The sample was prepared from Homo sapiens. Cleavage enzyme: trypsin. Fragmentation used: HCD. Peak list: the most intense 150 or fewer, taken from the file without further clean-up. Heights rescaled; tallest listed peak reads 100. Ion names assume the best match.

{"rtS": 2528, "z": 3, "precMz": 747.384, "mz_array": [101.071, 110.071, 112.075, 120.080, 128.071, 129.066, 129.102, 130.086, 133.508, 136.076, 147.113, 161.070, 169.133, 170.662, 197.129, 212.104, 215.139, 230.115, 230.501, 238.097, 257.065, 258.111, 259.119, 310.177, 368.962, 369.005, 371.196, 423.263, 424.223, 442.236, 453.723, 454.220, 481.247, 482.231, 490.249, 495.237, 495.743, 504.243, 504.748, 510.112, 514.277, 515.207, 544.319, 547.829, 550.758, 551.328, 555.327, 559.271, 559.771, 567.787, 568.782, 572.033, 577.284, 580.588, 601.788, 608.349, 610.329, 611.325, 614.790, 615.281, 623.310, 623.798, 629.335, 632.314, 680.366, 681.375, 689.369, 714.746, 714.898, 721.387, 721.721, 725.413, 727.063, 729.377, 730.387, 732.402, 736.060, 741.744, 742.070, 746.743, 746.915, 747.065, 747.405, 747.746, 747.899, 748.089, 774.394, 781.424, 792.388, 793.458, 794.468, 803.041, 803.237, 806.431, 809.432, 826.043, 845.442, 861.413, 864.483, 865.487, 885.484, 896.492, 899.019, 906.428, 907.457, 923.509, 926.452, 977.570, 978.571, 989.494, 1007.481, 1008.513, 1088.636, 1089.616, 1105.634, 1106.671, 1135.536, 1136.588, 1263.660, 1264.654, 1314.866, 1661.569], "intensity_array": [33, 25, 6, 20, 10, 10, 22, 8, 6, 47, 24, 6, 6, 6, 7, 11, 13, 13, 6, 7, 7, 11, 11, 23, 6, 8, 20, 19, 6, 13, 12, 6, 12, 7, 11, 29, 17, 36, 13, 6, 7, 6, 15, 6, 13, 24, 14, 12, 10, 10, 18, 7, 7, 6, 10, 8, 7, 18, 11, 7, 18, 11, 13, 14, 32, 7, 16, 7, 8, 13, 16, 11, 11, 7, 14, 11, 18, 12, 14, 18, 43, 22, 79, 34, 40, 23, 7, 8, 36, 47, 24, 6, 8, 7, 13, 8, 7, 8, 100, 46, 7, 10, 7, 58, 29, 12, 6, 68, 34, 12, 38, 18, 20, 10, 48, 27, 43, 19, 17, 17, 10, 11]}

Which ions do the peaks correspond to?
147.113 (y1 +K), 310.177 (y2 +Y), 423.263 (y3 +L), 551.328 (y4 +Q), 680.366 (y5 +E), 793.458 (y6 +L), 864.483 (y7 +A), 977.570 (y8 +L), 1105.634 (y9 +Q), 806.431 (y13^2), 629.335 (b5), 792.388 (b6 +Y), 906.428 (b7 +N), 453.723 (b7^2), 1007.481 (b8 +T), 504.243 (b8^2), 1135.536 (b9 +Q), 632.314 (b10^2 +Q), 845.442 (b14^2), 129.102 (y1-18), 130.086 (y1-17), 544.319 (y9-18^2), 608.349 (y10-18^2), 611.325 (b5-18), 774.394 (b6-18), 989.494 (b8-18), 495.237 (b8-18^2), 559.271 (b9-18^2), 623.310 (b10-18^2), 623.798 (b10-17^2), 215.139 (a2), 212.104 (internal TQ-18), 230.115 (internal TQ), 258.111 (internal EQ), 371.196 (internal LEQ), 442.236 (internal ALEQ), 101.071 (Q immonium), 136.076 (Y immonium), 495.743 (b8-18^2 isotope), 504.748 (b8^2 isotope), 559.771 (b9-18^2 isotope), 681.375 (y5 isotope), 794.468 (y6 isotope), 865.487 (y7 isotope), 978.571 (y8 isotope)

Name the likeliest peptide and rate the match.
ELRETYNTQQLALEQLYK
Assignment confidence: highly likely